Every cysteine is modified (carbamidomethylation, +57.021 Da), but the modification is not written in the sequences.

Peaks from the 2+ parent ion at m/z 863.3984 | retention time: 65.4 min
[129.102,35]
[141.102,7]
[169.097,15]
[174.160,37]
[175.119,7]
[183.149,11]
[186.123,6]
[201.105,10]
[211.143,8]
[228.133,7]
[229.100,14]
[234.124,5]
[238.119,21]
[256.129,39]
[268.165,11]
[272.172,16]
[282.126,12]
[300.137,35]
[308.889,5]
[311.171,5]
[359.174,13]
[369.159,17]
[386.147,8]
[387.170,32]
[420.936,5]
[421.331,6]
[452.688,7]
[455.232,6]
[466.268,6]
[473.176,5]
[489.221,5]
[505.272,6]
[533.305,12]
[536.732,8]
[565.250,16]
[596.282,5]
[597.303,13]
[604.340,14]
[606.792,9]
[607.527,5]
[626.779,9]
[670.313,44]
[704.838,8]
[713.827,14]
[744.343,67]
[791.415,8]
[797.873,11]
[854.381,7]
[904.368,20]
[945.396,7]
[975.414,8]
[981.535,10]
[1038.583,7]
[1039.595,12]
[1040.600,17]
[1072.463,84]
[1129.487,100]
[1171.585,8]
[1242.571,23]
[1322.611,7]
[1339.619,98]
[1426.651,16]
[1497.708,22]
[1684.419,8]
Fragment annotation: 175.119 y1, 272.172 y2, 489.221 y4, 744.343 y7, 904.368 y8, 452.688 y8²⁺, 975.414 y9, 1072.463 y10, 536.732 y10²⁺, 1129.487 y11, 565.250 y11²⁺, 1242.571 y12, 1339.619 y13, 670.313 y13²⁺, 1426.651 y14, 713.827 y14²⁺, 1497.708 y15, 797.873 y16²⁺, 229.100 b2, 300.137 b3, 387.170 b4, 597.303 b6, 1322.611 y13-NH3, 282.126 b3-H2O, 369.159 b4-H2O, 201.105 a2, 359.174 a4, 854.381 precursor-H2O²⁺, 141.102 internal PA-CO, 169.097 internal PA, 183.149 internal PL-CO, 211.143 internal PL, 238.119 internal PAS-H2O, 256.129 internal PAS, 268.165 internal PLG, 386.147 internal GPAC, 466.268 internal PASPL, 473.176 internal PSAGC, 596.282 internal PLGPAC
Possible identities:
1. MPASPLGPACPSAGCPR | high, 99%
Modified residues: only the fixed ones
Intensity explained: 77%
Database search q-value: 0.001
Taxon: Homo sapiens
Stretches of unproven order: P11-A13, G14-C15

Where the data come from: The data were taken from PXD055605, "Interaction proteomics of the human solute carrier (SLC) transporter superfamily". This one is from Homo sapiens. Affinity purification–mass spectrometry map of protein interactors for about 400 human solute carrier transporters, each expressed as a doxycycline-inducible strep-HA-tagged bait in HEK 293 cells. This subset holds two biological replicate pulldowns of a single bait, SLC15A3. Recorded for this sample: strain: HEK 293 Jump In T-REx; material: cells; genotype: overexpression of strep-HA-tagged SLC15A3; treatment: doxycycline induction; dose: 1 µg/mL doxycycline; time: 24 h induction; medium: high-glucose DMEM with 10% FBS; extract: StrepTactin affinity purification. The peptides come from proteins digested with trypsin. The measurements used Q Exactive as the mass spectrometer and HCD for fragmentation.